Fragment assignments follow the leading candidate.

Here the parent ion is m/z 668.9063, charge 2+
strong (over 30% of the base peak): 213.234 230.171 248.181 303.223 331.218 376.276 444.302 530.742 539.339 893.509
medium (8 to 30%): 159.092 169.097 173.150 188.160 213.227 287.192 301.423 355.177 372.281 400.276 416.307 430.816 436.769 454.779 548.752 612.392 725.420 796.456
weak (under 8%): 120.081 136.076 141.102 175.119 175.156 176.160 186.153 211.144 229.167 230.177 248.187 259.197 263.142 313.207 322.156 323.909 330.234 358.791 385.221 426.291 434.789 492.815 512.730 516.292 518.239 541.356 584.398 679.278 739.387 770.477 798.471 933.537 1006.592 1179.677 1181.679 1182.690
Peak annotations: 376.276 [y1 +K(+229.16)] | 539.339 [y2 +Y] | 725.420 [y3 +W] | 796.456 [y4 +A] | 893.509 [y5 +P] | 1006.592 [y6 +L] | 331.218 [b1 +(+229.16)-T] | 444.302 [b2 +L] | 541.356 [b3 +P] | 612.392 [b4 +A] | 798.471 [b5 +W] | 426.291 [b2-H2O] | 303.223 [a1] | 416.307 [a2] | 584.398 [a4] | 770.477 [a5] | 141.102 [int. PA-CO] | 169.097 [int. PA] | 211.144 [int. LP] | 355.177 [int. PAW] | 518.239 [int. PAWY] | 136.076 [imm. Y] | 159.092 [imm. W] | 230.171 [intact tag]
Hits:
* (+229.16)-TLPAWYK(+229.16) (very high, 99%)
Mods: a TMT 6/10/11-plex tag on the N-terminus and a TMT 6/10/11-plex tag on K7; Elemental formula: C60[13C]8H103N11[15N]2O14; Calculated mass: 1335.7957 Da; Precursor error: +1.8 ppm; Matched intensity: 58%; Bonds covered: 6 of 6; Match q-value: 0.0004; Source protein: Non-lysosomal glucosylceramidase (Gba2, Q69ZF3); Location: 462-468; Organism: Mus musculus; Neutral mass: 1335.798 Da; Stretches of unproven order: none

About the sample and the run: Derived from Mus musculus. Conditions of this sample: run type: fraction series; material: hippocampus; time: 12 months of age; extract: RIPA-insoluble fraction (8 M urea, 2% SDS); tmt mix: wild type and N40K transgenic; fraction: 34. Digestion enzyme: trypsin. Spectra from Q Exactive HF, fragmentation method HCD.